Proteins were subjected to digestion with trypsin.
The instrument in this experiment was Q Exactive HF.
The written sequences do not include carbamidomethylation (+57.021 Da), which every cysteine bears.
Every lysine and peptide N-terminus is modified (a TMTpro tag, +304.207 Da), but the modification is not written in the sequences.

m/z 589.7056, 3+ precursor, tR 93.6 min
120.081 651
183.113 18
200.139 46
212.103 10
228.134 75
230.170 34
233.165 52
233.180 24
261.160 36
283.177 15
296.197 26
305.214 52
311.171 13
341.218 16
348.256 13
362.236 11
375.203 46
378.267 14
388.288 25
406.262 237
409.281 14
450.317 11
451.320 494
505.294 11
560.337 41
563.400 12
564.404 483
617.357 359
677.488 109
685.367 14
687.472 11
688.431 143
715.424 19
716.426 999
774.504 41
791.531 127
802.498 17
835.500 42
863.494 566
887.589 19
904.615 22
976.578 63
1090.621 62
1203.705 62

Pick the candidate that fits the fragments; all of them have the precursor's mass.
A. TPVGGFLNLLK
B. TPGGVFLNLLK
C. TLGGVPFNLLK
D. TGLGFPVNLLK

Option: B; peptide: TPGGVFLNLLK.

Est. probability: 0.99
Ions assigned:
120.081,imm F
200.139,int LN-28
212.103,int PGG
228.134,int LN
233.165,int FL-28
261.160,int FL
305.214,whole tag
311.171,int PGGV
341.218,int LNL
375.203,int FLN
378.267,a1
406.262,b1
451.320,y1
560.337,b3
564.404,y2
617.357,b4
677.488,y3
688.431,a5
716.426,b5
774.504,y4-17
791.531,y4
835.500,a6
863.494,b6
887.589,y5-17
904.615,y5
976.578,b7
1090.621,b8
1203.705,b9